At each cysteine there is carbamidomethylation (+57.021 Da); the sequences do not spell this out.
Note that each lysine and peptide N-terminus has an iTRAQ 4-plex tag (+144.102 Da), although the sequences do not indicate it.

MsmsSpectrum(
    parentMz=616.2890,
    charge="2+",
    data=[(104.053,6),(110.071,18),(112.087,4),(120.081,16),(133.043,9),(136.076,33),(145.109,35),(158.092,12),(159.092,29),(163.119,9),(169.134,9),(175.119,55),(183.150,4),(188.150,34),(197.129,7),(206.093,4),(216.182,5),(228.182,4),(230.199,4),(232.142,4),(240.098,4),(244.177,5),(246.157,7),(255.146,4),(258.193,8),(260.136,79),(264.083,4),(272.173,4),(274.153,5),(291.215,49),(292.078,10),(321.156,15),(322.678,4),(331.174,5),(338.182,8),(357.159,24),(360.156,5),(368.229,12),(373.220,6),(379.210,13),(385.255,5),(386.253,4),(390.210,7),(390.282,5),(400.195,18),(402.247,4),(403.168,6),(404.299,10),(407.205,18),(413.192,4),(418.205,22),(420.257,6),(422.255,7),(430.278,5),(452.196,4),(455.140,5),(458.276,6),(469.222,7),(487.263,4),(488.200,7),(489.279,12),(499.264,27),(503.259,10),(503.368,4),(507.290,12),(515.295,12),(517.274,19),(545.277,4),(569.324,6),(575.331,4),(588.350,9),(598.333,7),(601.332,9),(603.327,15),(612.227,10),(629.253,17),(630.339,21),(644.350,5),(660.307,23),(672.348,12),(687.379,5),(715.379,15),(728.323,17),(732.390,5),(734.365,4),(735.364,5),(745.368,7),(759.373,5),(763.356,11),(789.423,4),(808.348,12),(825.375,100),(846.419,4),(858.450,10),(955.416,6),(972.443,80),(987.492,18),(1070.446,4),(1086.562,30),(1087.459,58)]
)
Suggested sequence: DFPVCMYR
Conf.: 99%
Competing matches: none found
Modified residues: only the fixed ones; Elemental formula: C52[13C]3H82N13[15N]O14S2; Share of listed intensity explained: 46%; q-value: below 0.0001; Protein: Lamin tail domain-containing protein 2 (Lmntd2, Q0VET5); Protein positions: 411-418; Taxon: Mus musculus; Neutral mass: 1230.563 Da; Stretches of unproven order: none
Fragment assignments:
mz,ion
104.053,Imm-M
112.087,Imm-R-NH3
120.081,Imm-F
133.043,Imm-C(cam)
136.076,Imm-Y
145.109,cleaved tag
158.092,y1-NH3
175.119,y1
232.142,a1
260.136,b1
321.156,y2-NH3
338.182,y2
357.159,int. PVC
379.210,a2
407.205,b2
413.192,y6^2
452.196,y3-NH3
455.140,int. CMY
469.222,y3
488.200,int. PVCM
575.331,a4
603.327,b4
612.227,y4-NH3
629.253,y4
728.323,y5
735.364,a5
763.356,b5
808.348,y6-NH3
825.375,y6
955.416,y7-NH3
972.443,y7

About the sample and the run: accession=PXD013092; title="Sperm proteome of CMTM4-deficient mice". Sample from Mus musculus. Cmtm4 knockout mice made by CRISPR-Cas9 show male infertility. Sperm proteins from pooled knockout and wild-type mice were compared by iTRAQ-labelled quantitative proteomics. The protein sample was treated with trypsin for digestion. MS instrument: Q Exactive.